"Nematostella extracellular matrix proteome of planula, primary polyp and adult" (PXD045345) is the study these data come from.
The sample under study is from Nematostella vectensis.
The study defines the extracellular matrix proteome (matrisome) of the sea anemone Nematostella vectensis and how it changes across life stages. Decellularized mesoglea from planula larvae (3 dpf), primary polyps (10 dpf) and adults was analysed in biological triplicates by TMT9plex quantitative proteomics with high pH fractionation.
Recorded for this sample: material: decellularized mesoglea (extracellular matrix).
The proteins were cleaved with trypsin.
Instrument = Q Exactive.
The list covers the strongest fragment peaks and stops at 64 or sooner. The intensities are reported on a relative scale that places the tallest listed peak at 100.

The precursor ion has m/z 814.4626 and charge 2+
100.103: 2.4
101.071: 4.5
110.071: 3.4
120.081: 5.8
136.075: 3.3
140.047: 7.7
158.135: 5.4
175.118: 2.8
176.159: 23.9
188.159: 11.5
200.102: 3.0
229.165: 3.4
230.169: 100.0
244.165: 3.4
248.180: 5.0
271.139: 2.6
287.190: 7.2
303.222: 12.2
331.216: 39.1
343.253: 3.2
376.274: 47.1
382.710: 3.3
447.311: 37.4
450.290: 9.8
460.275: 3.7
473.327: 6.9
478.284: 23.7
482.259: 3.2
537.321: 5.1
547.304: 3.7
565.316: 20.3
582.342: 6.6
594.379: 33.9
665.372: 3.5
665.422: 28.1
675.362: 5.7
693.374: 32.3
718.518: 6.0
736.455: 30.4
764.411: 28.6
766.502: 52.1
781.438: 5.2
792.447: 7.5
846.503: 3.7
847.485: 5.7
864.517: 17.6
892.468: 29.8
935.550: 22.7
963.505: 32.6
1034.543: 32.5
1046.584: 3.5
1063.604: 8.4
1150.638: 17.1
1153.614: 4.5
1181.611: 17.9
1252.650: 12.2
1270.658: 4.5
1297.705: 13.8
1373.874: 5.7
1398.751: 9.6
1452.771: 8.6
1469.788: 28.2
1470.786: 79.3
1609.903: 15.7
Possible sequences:
#1 [TMT6plex]-TFSQAQAAFAK[TMT6plex] (very high, 99%)
Modified residues: a TMT 6/10/11-plex tag on the N-terminus and a TMT 6/10/11-plex tag on K11 | Theoretical neutral mass: 1626.9135 Da | Explained intensity: 68% | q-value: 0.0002 | Protein match: Complement component C3 (NvC3-1, B9X080) | Residues: 62-72
What each peak is:
100.103: 2.4 "unassigned"
101.071: 4.5 "imm Q"
110.071: 3.4 "unassigned"
120.081: 5.8 "imm F"
136.075: 3.3 "unassigned"
140.047: 7.7 "unassigned"
158.135: 5.4 "unassigned"
175.118: 2.8 "unassigned"
176.159: 23.9 "unassigned"
188.159: 11.5 "unassigned"
200.102: 3.0 "QA internal"
229.165: 3.4 "unassigned"
230.169: 100.0 "intact tag"
244.165: 3.4 "unassigned"
248.180: 5.0 "unassigned"
271.139: 2.6 "AQA internal"
287.190: 7.2 "unassigned"
303.222: 12.2 "a1"
331.216: 39.1 "b1"
343.253: 3.2 "unassigned"
376.274: 47.1 "y1"
382.710: 3.3 "unassigned"
447.311: 37.4 "y2"
450.290: 9.8 "a2"
460.275: 3.7 "b2-H2O"
473.327: 6.9 "unassigned"
478.284: 23.7 "b2"
482.259: 3.2 "unassigned"
537.321: 5.1 "a3"
547.304: 3.7 "b3-H2O"
565.316: 20.3 "b3"
582.342: 6.6 "unassigned"
594.379: 33.9 "y3"
665.372: 3.5 "unassigned"
665.422: 28.1 "y4"
675.362: 5.7 "b4-H2O"
693.374: 32.3 "b4"
718.518: 6.0 "unassigned"
736.455: 30.4 "y5"
764.411: 28.6 "b5"
766.502: 52.1 "unassigned"
781.438: 5.2 "unassigned"
792.447: 7.5 "unassigned"
846.503: 3.7 "unassigned"
847.485: 5.7 "y6-NH3"
864.517: 17.6 "y6"
892.468: 29.8 "b6"
935.550: 22.7 "y7"
963.505: 32.6 "b7"
1034.543: 32.5 "b8"
1046.584: 3.5 "y8-NH3"
1063.604: 8.4 "y8"
1150.638: 17.1 "y9"
1153.614: 4.5 "a9"
1181.611: 17.9 "b9"
1252.650: 12.2 "b10"
1270.658: 4.5 "unassigned"
1297.705: 13.8 "y10"
1373.874: 5.7 "unassigned"
1398.751: 9.6 "unassigned"
1452.771: 8.6 "unassigned"
1469.788: 28.2 "unassigned"
1470.786: 79.3 "unassigned"
1609.903: 15.7 "unassigned"